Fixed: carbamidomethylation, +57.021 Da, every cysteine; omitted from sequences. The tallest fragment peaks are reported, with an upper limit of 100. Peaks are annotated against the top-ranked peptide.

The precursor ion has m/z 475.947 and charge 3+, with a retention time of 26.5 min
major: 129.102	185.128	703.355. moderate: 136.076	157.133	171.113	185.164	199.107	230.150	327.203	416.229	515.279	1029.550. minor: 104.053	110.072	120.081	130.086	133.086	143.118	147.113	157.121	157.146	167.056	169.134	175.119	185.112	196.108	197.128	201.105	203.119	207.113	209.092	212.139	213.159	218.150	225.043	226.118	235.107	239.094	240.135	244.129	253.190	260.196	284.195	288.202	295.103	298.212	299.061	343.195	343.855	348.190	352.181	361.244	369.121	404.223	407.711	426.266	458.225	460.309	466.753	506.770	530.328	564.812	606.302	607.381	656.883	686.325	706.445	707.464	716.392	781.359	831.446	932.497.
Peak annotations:
175.119  y1 +R
404.223  y3 +TQ
606.302  y5 +MA
703.355  y6 +P
352.181  y6 2+
831.446  y7 +K
416.229  y7 2+
932.497  y8 +T
466.753  y8 2+
1029.550  y9 +P
515.279  y9 2+
564.812  y10 2+ +V
185.128  b2 +IA
298.212  b3 +I
686.325  y6-NH3
407.711  y7-NH3 2+
506.770  y9-NH3 2+
706.445  b7-NH3
157.133  a2
169.134  int VP-CO
171.113  int PT-CO
185.164  int IV-CO
197.128  int VP
199.107  int PT
212.139  int TK-H2O
213.159  int IV
230.150  int TK
284.195  int AIV
327.203  int PTK
104.053  imm M
ID: IAIVPTKPMATQR - 99%
Mods: none; Formula: C63H112N18O17S; Monoisotopic mass: 1424.8174 Da; Intensity explained: 63%; Bond coverage: 9 of 12; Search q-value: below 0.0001; Organism: Caulobacter vibrioides; Precursor neutral mass: 1424.819 Da; Order not fixed by the main ion series: I1-A2, M9-A10, T11-Q12

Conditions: The sample was sourced from Caulobacter vibrioides. Sample conditions: strain: NA1000 derivative; material: cells; extract: anti-FLAG co-immunoprecipitation after formaldehyde crosslinking. The proteins underwent trypsin digestion. Mass spectrometer: Q Exactive Plus. Fragmentation method: HCD.